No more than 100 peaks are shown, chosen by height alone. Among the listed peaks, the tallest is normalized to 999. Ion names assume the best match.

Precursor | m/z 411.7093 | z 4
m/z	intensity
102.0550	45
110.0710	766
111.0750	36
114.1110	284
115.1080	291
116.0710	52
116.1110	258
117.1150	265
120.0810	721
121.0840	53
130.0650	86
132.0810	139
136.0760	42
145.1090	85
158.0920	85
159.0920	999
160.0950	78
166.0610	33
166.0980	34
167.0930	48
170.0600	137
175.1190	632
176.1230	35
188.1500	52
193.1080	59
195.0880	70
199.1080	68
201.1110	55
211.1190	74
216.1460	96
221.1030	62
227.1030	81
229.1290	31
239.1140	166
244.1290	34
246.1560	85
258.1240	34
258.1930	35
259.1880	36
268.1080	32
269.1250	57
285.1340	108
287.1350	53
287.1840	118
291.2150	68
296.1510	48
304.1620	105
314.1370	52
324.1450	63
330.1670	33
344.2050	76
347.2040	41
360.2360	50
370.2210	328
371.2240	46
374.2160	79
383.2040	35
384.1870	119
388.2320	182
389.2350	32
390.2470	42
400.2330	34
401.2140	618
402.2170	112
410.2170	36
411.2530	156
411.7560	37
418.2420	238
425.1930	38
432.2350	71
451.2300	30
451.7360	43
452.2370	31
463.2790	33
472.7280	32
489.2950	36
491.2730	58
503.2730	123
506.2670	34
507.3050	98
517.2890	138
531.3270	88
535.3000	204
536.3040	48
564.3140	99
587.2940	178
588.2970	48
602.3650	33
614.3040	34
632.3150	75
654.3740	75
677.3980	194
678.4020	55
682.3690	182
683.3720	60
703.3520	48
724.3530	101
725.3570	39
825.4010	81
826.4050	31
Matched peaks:
| m/z | ion |
|---|---|
| 175.1190 | y1 |
| 304.1620 | y2 |
| 401.2140 | y3 |
| 201.1110 | y3^2+ |
| 587.2940 | y4 |
| 724.3530 | y5 |
| 825.4010 | y6 |
| 216.1460 | b1 |
| 287.1840 | b2 |
| 388.2320 | b3 |
| 535.3000 | b4 |
| 682.3690 | b5 |
| 158.0920 | y1-NH3 |
| 287.1350 | y2-NH3 |
| 383.2040 | y3-H2O |
| 384.1870 | y3-NH3 |
| 472.7280 | y7-H2O^2+ |
| 370.2210 | b3-H2O |
| 517.2890 | b4-H2O |
| 451.7360 | b7-H2O^2+ |
| 188.1500 | a1 |
| 259.1880 | a2 |
| 360.2360 | a3 |
| 507.3050 | a4 |
| 654.3740 | a5 |
| 199.1080 | PE-CO internal |
| 211.1190 | HT-CO internal |
| 221.1030 | HT-H2O internal |
| 227.1030 | PE internal |
| 239.1140 | HT internal |
| 285.1340 | FH internal |
| 296.1510 | HW-CO internal |
| 324.1450 | HW internal |
| 425.1930 | THW internal |
| 102.0550 | imm. E |
| 110.0710 | imm. H |
| 120.0810 | imm. F |
| 159.0920 | imm. W |
| 145.1090 | tag ion |
| 114.1110 | reporter ion |
| 115.1080 | reporter ion |
| 116.1110 | reporter ion |
| 117.1150 | reporter ion |
| 111.0750 | imm. H isotope |
| 121.0840 | imm. F isotope |
| 160.0950 | imm. W isotope |
| 176.1230 | y1 isotope |
| 371.2240 | b3-H2O isotope |
| 389.2350 | b3 isotope |
| 402.2170 | y3 isotope |
| 452.2370 | b7-H2O^2+ isotope |
| 536.3040 | b4 isotope |
| 588.2970 | y4 isotope |
| 683.3720 | b5 isotope |
| 725.3570 | y5 isotope |
| 826.4050 | y6 isotope |
Matches:
1) (+144.10)-AATFFHTHWPER - 0.99
PTMs: an iTRAQ 4-plex tag on the N-terminus | Calculated mass: 1642.8126 Da | Mass error: -2.8 ppm | Matched intensity: 75% | Bond coverage: 11 of 11 | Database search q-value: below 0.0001 | Order not fixed by the main ion series: none

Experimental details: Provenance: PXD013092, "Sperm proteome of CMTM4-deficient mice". Source organism: Mus musculus. The sample: material: sperm; itraq mix: Cmtm4 knockout and wild type. Proteolysis was carried out with trypsin. Mass spectrometer used: Q Exactive.